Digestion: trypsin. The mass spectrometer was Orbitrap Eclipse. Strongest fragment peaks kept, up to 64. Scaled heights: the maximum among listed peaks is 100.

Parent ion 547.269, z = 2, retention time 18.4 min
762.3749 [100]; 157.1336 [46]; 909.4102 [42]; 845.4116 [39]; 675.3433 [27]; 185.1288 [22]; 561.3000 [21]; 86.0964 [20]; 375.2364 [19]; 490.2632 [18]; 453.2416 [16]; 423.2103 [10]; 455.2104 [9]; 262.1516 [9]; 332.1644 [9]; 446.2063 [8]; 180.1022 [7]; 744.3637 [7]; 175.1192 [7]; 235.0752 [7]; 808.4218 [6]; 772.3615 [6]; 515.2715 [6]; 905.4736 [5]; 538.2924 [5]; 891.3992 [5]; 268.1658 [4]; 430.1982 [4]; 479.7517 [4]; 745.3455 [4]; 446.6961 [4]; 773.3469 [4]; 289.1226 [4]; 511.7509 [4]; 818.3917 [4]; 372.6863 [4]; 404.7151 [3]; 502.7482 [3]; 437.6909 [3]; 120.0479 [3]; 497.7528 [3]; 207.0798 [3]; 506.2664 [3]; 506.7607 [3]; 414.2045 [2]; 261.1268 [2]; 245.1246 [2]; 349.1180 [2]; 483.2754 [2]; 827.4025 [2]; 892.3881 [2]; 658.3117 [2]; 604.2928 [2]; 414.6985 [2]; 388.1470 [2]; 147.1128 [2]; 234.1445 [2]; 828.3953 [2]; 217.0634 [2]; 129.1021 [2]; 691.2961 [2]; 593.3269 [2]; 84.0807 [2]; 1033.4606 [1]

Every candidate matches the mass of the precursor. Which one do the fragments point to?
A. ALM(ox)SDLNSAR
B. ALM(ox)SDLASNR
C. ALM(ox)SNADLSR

C
How many b and y ions does each candidate match? 8 for A, 8 for B and 12 for C.

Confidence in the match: 99%
Fragment annotation: 86.0964 is imm(L/I) | 157.1336 is a2 | 175.1192 is y1 | 185.1288 is b2 | 207.0798 is M(ox)S-CO internal | 217.0634 is M(ox)S-H2O internal | 235.0752 is M(ox)S internal | 245.1246 is y2-NH3 | 261.1268 is LM(ox) internal | 262.1516 is y2 | 268.1658 is b3-CH4SO | 332.1644 is b3 | 349.1180 is M(ox)SN internal | 372.6863 is y7-H2O^2 | 375.2364 is y3 | 388.1470 is SNAD internal | 423.2103 is y8-CH4SO^2 | 446.2063 is y8-H2O^2 | 446.6961 is y8-NH3^2 | 455.2104 is y8^2 | 479.7517 is y9-CH4SO^2 | 490.2632 is y4 | 502.7482 is y9-H2O^2 | 511.7509 is y9^2 | 515.2715 is p-CH4SO^2 | 561.3000 is y5 | 658.3117 is y6-NH3 | 675.3433 is y6 | 744.3637 is y7-H2O | 745.3455 is y7-NH3 | 762.3749 is y7 | 845.4116 is y8-CH4SO | 891.3992 is y8-H2O | 892.3881 is y8-NH3 | 909.4102 is y8